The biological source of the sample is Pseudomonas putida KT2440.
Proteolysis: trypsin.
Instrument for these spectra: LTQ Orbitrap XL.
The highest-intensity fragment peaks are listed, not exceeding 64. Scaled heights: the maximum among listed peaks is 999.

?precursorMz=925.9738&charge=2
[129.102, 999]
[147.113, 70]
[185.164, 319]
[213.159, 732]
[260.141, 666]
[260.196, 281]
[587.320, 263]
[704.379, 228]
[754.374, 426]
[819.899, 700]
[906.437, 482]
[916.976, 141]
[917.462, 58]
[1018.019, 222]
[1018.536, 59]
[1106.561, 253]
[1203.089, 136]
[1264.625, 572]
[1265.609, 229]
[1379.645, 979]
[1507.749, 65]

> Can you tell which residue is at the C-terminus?
K, that is, lysine.

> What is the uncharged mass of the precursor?
1849.933 Da = 2 × (m/z − 1.00728).

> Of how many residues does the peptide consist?
17 amino acid residues.

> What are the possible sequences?
LVMKDGTTVSDSLDELK
Posterior probability: 0.99

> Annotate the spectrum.
ion	m/z
y1-H2O	129.102
y13	1379.645
b2	213.159
y15(2+)	819.899
internal MK	260.141
y12	1264.625
y8	906.437
y14(2+)	754.374
a2	185.164
y2	260.196
b5	587.320
y10	1106.561
y6	704.379
precursor-H2O(2+)	916.976
y1	147.113
y14	1507.749
precursor-NH3(2+)	917.462

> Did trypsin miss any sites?
1 (after K4).

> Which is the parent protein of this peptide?
Lysine / arginine / ornithine ABC transporter-periplasmic binding protein (argT, Q88EH7), residues 114 to 130.

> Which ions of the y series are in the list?
y1, y2, y6, y8, y10, y12, y13, y14 and y15.

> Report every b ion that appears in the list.
b2 and b5.